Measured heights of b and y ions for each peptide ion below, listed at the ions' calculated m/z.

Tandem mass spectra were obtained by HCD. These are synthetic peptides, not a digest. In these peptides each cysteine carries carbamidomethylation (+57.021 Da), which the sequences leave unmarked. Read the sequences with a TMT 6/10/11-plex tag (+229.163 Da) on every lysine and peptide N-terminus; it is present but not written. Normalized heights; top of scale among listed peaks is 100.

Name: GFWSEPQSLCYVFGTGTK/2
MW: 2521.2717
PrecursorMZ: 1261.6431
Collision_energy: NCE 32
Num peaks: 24
287.192 7 b1
376.276 15 y1
434.260 18 b2
477.323 6 y2
534.345 19 y3
620.339 19 b3
635.393 10 y4
692.414 29 y5
707.371 19 b4
836.414 62 b5
839.482 32 y6
843.940 2 y13 2+
933.467 2 b6
938.551 10 y7
1061.525 6 b7
1101.614 6 y8
1148.557 4 b8
1261.641 100 y9
1374.729 2 y10
1421.672 2 b10
1461.761 4 y11
1584.735 1 b11
1683.804 2 b12
1686.872 8 y13

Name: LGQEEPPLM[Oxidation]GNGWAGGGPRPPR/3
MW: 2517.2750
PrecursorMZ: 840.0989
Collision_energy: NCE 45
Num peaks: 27
175.119 29 y1
272.172 6 y2
311.693 2 y5 2+
340.204 3 y6 2+
343.254 26 b1
368.714 2 y7 2+
369.224 35 y3
397.225 4 y8 2+
400.276 22 b2
432.744 2 y9 2+
525.783 1 y10 2+
528.334 44 b3
554.294 3 y11 2+
611.315 3 y12 2+
622.378 3 y5
639.826 6 y13 2+
657.377 64 b4
679.400 2 y6
786.419 100 b5
793.443 6 y8
864.480 8 y9
883.472 12 b6
980.525 2 b7
1050.559 2 y10
1093.609 5 b8
1107.581 3 y11
1278.645 3 y13

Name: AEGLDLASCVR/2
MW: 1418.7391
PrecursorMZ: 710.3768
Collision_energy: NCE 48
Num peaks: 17
175.119 56 y1
274.187 12 y2
301.207 30 b1
430.250 25 b2
434.218 6 y3
487.271 29 b3
521.250 6 y4
592.287 5 y5
600.355 14 b4
705.371 29 y6
715.382 100 b5
820.398 2 y7
828.466 12 b6
899.504 6 b7
986.536 1 b8
990.504 4 y9
1245.635 1 b10

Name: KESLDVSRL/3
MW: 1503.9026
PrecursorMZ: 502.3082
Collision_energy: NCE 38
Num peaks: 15
132.102 5 y1
288.203 2 y2
294.218 6 b1 2+
358.739 15 b2 2+
375.235 3 y3
402.255 8 b3 2+
458.797 6 b4 2+
474.303 35 y4
516.310 100 b5 2+
565.845 14 b6 2+
589.330 8 y5
609.361 15 b7 2+
702.414 3 y6
789.446 5 y7
918.489 3 y8

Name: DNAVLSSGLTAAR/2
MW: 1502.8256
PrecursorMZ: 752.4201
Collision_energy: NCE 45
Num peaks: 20
175.119 92 y1
246.156 12 y2
317.193 15 y3
345.197 71 b1
418.241 8 y4
459.240 62 b2
530.277 100 b3
588.346 6 y6
629.346 84 b4
675.378 6 y7
742.430 25 b5
762.410 9 y8
829.462 10 b6
875.495 13 y9
916.494 4 b7
973.515 13 b8
1045.600 4 y11
1086.599 2 b9
1159.643 12 y12
1329.721 2 b12

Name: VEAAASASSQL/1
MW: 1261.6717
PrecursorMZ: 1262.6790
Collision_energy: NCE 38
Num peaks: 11
260.160 2 y2
329.239 43 b1
458.281 91 b2
529.318 90 b3
600.355 100 b4
671.393 66 b5
758.425 50 b6
829.462 16 b7
916.494 12 b8
1003.526 4 b9
1131.584 3 b10

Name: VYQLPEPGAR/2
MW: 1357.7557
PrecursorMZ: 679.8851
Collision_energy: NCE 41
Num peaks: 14
175.119 29 y1
246.156 3 y2
303.178 1 y3
329.239 38 b1
400.230 100 y4
492.302 25 b2
620.361 69 b3
626.326 24 y6
733.445 33 b4
739.410 11 y7
830.497 4 b5
867.468 7 y8
959.540 14 b6
1030.532 27 y9

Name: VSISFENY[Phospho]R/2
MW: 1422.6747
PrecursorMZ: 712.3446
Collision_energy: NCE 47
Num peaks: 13
175.119 98 y1
329.239 90 b1
416.271 100 b2
418.149 21 y2
529.355 39 b3
532.192 32 y3
616.387 65 b4
661.234 3 y4
808.303 7 y5
892.498 9 b6
895.335 7 y6
1095.451 9 y8
1249.570 4 b8